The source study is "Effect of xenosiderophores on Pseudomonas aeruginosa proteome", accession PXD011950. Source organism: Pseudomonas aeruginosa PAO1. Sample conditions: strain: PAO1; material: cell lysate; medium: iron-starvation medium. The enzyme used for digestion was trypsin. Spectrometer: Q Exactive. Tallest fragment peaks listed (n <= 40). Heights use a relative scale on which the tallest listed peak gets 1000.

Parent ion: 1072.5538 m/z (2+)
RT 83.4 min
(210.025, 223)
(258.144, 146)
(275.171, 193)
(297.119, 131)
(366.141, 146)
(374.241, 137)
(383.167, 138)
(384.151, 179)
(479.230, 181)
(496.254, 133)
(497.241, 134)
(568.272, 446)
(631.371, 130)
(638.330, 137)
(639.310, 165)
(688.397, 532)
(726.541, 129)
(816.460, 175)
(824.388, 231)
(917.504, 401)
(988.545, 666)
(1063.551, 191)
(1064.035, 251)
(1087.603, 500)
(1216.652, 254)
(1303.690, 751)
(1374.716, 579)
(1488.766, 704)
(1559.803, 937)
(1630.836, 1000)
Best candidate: QANSLAANASEVATQGGTVVQK, probability 0.99
PTMs: none
Elemental formula: C88H150N28O34
Monoisotopic mass: 2143.0869 Da
Mass error: +2.9 ppm
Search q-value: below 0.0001
Observed mass: 2143.093 Da
Residues whose order the peaks leave open: Q1-L5, G17-V19, Q21-K22
Marked peaks:
258.144: y2-17
275.171: y2
297.119: b3-17
374.241: y3
383.167: b4-18
384.151: b4-17
496.254: b5-18
497.241: b5-17
568.272: b6-17
631.371: y6
638.330: b7-18
639.310: b7-17
688.397: y7
816.460: y8
824.388: b9-17
917.504: y9
988.545: y10
1063.551: precursor-18(2+)
1064.035: precursor-17(2+)
1087.603: y11
1216.652: y12
1303.690: y13
1374.716: y14
1488.766: y15
1559.803: y16
1630.836: y17